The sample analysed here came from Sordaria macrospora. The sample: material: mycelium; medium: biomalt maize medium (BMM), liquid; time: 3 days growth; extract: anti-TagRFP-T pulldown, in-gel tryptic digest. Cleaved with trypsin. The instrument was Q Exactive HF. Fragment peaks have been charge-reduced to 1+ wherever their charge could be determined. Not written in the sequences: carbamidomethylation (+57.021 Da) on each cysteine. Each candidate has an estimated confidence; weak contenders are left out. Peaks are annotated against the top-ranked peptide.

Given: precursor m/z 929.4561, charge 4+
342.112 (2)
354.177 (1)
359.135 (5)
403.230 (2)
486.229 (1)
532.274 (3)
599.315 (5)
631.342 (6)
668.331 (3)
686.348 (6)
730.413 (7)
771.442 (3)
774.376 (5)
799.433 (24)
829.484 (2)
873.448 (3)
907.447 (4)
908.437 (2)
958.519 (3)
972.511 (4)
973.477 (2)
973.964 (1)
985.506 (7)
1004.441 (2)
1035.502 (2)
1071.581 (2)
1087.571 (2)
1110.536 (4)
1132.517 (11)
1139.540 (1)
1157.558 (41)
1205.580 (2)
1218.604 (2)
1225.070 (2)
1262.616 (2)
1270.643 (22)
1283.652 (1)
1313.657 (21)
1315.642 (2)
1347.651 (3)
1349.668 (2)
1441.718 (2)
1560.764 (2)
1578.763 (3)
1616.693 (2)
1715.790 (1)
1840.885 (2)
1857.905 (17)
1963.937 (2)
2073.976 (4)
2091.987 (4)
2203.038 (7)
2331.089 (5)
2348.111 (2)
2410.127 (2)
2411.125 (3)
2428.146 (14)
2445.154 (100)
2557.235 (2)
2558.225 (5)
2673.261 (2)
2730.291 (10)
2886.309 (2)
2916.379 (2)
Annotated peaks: int. PQQ = 354.177; int. WGD = 359.135; y3 = 403.230; b4 = 486.229; y4 = 532.274; b5 = 599.315; y5 = 631.342; b6-H2O = 668.331; b6 = 686.348; y6 = 730.413; a7 = 771.442; b7 = 799.433; y7 = 829.484; y8 = 958.519; y16-H2O²⁺ = 973.477; y16-NH3²⁺ = 973.964; b8 = 985.506; y9 = 1087.571; y18²⁺ = 1110.536; b10-H2O = 1139.540; b10 = 1157.558; b11 = 1270.643; y11 = 1313.657; b12-H2O = 1349.668; y12 = 1441.718; y13-H2O = 1560.764; y13 = 1578.763; parent²⁺ = 1857.905; y16 = 1963.937; y17-H2O = 2073.976; y17 = 2091.987; y18-NH3 = 2203.038; y19-NH3 = 2331.089; y19 = 2348.111; y20-NH3 = 2428.146; y20 = 2445.154; y21 = 2558.225; y22 = 2673.261; y23 = 2730.291; b24 = 2886.309; y24 = 2916.379
Plausible peptides:
1) REEALSLWGDLPQQQQQEHQPEEEVVVEVER [firm, 99%]
Molecular formula: C159H248N46O57
Calculated mass: 3713.7921 Da
Mass error: +0.8 ppm
Share of listed intensity explained: 85%
Cleavages seen: 22 of 30
Protein match: Uncharacterized protein (SMACR_06085, A0A8S8ZPP3)
Taxon: Sordaria macrospora
Measured neutral mass: 3713.795 Da